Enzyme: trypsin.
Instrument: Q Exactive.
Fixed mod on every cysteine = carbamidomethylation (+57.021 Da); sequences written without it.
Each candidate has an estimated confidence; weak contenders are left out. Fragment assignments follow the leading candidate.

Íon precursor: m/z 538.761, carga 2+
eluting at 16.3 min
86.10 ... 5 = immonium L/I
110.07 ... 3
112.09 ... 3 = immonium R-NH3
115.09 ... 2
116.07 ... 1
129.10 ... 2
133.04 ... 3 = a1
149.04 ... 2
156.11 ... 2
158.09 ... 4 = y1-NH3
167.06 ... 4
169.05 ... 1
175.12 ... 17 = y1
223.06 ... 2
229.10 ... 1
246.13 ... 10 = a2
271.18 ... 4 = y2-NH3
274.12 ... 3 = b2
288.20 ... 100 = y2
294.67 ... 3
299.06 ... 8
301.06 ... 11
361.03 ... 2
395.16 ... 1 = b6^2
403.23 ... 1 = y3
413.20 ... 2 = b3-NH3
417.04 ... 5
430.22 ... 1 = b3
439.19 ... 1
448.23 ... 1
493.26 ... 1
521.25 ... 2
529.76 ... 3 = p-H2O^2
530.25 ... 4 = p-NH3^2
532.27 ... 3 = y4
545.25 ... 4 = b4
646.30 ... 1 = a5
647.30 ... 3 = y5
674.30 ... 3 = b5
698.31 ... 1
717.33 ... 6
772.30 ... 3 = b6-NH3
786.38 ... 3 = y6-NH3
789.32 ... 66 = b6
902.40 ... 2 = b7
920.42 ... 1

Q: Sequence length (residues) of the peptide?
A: Peptide length = 8 residues.

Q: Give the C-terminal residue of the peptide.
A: Arginine, R.

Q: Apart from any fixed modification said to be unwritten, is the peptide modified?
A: No, nothing to report.

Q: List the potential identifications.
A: CLRDEDLR
Certainty: 99%
Also possible: none in contention

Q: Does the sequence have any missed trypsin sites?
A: Missed sites: 1, after R3.

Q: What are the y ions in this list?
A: y1, y2, y3, y4 and y5.

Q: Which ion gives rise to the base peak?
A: For m/z 288.20, the assignment is y2: the last 2 residues (LR), charge 1+.